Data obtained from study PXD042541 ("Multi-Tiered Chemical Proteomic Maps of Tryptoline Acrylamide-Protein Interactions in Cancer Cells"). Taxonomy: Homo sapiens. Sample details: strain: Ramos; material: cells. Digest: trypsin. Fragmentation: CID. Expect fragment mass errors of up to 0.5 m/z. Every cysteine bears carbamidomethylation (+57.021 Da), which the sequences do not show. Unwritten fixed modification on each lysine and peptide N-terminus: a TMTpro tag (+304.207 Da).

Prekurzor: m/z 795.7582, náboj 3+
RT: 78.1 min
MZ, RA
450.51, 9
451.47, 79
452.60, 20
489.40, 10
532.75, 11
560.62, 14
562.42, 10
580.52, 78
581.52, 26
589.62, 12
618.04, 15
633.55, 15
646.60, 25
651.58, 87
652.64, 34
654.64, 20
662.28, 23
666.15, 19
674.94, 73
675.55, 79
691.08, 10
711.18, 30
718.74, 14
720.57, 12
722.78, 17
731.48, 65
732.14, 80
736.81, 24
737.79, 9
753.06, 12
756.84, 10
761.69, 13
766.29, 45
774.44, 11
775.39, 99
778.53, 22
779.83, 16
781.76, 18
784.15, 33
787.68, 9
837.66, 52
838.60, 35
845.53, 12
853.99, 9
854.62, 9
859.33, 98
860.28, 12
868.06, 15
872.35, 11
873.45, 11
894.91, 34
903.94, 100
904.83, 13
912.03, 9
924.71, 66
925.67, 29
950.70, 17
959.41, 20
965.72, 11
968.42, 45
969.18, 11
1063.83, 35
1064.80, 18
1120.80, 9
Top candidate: PSSSDTALGGGGGLSWAEK - high
Theoretical neutral mass: 2384.2469 Da; Matched intensity: 68%; Backbone bonds with an ion: 14 of 18; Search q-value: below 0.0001; Organism: Homo sapiens; Observed mass: 2384.253 Da; Residues whose order the peaks leave open: P1-S2, S3-D5, T6-A7
Fragment annotation: {"b17^2": 903.94, "b15^2": 775.39, "b16-18^2": 859.33, "y3": 651.58, "y1": 451.47, "y2": 580.52, "b13^2": 674.94, "y5": 924.71, "b14^2": 731.48, "y4": 837.66, "b15-18^2": 766.29, "b18^2": 968.42, "b8": 1063.83, "y4 13C": 838.60, "y3 13C": 652.64, "y5 13C": 925.67, "y2 13C": 581.52, "b12^2": 646.60, "y11^2": 662.28, "b5": 778.53, "y1 13C": 452.60, "b13-18^2": 666.15, "b8 13C": 1064.80, "b7": 950.70, "b16^2": 868.06, "y10^2 or y3-18": 633.55, "b11^2": 618.04, "y12^2": 718.74, "b10^2": 589.62, "b2": 489.40, "b9": 1120.80}